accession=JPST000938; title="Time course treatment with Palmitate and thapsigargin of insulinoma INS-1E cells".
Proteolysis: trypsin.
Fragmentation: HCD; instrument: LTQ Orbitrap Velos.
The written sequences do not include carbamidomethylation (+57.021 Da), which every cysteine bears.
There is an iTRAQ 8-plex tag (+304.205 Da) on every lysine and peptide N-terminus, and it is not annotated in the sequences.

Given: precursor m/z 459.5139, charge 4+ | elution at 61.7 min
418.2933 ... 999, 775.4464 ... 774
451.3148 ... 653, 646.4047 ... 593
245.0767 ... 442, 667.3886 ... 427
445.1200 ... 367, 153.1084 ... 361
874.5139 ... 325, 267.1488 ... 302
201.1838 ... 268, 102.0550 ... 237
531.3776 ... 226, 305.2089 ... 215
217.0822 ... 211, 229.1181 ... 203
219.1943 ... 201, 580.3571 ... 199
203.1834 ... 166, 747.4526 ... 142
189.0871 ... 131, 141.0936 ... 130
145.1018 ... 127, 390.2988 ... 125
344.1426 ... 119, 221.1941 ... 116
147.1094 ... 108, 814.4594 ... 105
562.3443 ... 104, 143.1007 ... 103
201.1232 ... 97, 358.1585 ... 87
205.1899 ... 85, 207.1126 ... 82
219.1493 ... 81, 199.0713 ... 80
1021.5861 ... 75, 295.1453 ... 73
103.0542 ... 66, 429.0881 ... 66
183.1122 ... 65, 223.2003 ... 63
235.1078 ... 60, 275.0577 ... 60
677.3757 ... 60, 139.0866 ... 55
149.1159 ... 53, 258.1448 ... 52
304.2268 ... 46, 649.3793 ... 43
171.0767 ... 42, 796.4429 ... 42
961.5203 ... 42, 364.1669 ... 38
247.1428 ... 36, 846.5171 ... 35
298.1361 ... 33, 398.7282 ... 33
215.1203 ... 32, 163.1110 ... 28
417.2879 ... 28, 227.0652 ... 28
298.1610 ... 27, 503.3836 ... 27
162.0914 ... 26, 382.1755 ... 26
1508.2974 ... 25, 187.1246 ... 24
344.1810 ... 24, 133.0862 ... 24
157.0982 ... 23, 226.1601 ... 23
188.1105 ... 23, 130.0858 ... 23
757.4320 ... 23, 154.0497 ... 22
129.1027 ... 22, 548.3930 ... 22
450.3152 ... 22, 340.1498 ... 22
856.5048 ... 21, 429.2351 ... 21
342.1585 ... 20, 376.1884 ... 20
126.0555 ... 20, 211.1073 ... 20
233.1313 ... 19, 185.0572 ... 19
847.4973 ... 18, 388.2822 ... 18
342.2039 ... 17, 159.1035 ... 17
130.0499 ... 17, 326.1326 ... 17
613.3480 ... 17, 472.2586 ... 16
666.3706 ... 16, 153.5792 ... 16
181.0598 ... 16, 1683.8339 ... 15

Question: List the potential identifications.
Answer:
* LLDEVFFSEK, probability 99%

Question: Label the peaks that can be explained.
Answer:
ion	m/z
y1	451.3148
y1^2+	226.1601
y2	580.3571
y3	667.3886
y4	814.4594
y5	961.5203
y7^4+	298.1610
b1	418.2933
b2	531.3776
b3	646.4047
b4	775.4464
b5	874.5139
b6	1021.5861
y2-H2O	562.3443
y3-H2O	649.3793
y4-H2O	796.4429
y4-H2O^2+	398.7282
y5-H2O^2+	472.2586
b4-H2O	757.4320
b5-H2O	856.5048
a1	390.2988
a2	503.3836
a4	747.4526
a5	846.5171
int. SE-CO	189.0871
int. SE-H2O	199.0713
int. LD-CO	201.1232
int. FS-CO	207.1126
int. SE	217.0822
int. VF-CO	219.1493
int. DE-H2O	227.0652
int. LD	229.1181
int. FS	235.1078
int. DE	245.0767
int. VF	247.1428
int. FF-CO	267.1488
int. FF	295.1453
int. DEV-H2O	326.1326
int. LDE-H2O	340.1498
int. DEV	344.1426
int. LDE	358.1585
int. FFS-H2O	364.1669
int. EVF	376.1884
int. FFS	382.1755
E immonium	102.0550
intact tag	305.2089